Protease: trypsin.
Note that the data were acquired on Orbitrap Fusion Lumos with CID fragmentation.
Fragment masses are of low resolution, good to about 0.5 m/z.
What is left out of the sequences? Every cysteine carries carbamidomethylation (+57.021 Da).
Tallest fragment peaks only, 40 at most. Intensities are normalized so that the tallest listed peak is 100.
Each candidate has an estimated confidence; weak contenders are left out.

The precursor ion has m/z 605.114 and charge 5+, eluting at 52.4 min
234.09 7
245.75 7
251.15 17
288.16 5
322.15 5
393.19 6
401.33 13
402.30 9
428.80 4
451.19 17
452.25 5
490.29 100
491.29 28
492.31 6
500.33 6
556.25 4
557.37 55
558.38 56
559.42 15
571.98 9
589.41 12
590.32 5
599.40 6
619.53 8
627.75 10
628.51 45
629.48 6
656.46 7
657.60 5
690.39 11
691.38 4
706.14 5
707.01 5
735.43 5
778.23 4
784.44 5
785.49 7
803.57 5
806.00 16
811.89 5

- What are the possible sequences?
  LHAEPGEKPNPNDHLGLHFDLTVPFAR
Estimated probability: 99%

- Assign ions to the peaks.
  y4 2+ = 245.75 | b2 = 251.15 | b3 = 322.15 | y3 = 393.19 | b4 = 451.19 | b4 isotope = 452.25 | y4 = 490.29 | y4 isotope = 491.29 | y5 = 589.41 | y5 isotope = 590.32 | y6 = 690.39 | y7-H2O = 785.49 | y7 = 803.57